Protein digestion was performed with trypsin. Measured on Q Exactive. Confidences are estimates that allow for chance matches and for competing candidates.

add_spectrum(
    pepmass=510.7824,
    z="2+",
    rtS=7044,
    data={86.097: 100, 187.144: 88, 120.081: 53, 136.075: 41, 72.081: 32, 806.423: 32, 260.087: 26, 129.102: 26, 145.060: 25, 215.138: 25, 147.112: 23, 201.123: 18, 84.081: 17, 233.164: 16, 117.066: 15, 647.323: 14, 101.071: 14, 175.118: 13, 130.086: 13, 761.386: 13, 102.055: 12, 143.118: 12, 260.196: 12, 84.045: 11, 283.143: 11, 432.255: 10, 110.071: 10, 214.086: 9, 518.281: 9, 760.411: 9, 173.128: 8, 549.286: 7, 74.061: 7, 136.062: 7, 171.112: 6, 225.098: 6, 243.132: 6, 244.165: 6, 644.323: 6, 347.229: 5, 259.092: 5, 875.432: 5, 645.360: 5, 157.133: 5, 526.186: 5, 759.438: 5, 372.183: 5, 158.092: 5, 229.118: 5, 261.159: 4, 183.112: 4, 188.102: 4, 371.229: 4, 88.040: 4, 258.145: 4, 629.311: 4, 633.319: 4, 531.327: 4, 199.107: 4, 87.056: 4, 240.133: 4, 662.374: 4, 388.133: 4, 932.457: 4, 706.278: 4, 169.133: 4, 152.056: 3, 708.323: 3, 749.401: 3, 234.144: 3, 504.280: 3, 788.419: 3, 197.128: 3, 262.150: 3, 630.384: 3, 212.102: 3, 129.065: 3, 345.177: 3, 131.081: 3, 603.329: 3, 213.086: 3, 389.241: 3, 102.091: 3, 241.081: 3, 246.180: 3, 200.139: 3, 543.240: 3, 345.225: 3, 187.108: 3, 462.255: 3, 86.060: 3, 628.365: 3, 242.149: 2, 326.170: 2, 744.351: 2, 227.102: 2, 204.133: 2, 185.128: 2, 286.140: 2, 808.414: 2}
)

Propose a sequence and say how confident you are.
TLGSLSDTVK (99%)

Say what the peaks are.
147.11 → y1
246.18 → y2
347.23 → y3
462.26 → y4
549.29 → y5
662.37 → y6
749.40 → y7
806.42 → y8
215.14 → b2
129.10 → y1-H2O
130.09 → y1-NH3
788.42 → y8-H2O
197.13 → b2-H2O
74.06 → a1
187.14 → a2
244.17 → a3
240.13 → internal LGS-H2O
258.15 → internal LGS
345.18 → internal GSLS
371.23 → internal LGSL
72.08 → imm(V)
84.08 → imm(K-NH3)
86.10 → imm(L/I)
88.04 → imm(D)
Apparently also in the isolation window: SGDLEEELK/2 at m/z 510.25, with b2 145.06, b3 260.09, y2 260.20, y3 389.24, y4 518.28, y5 647.32, y6 760.41, y7 875.43, y8 932.46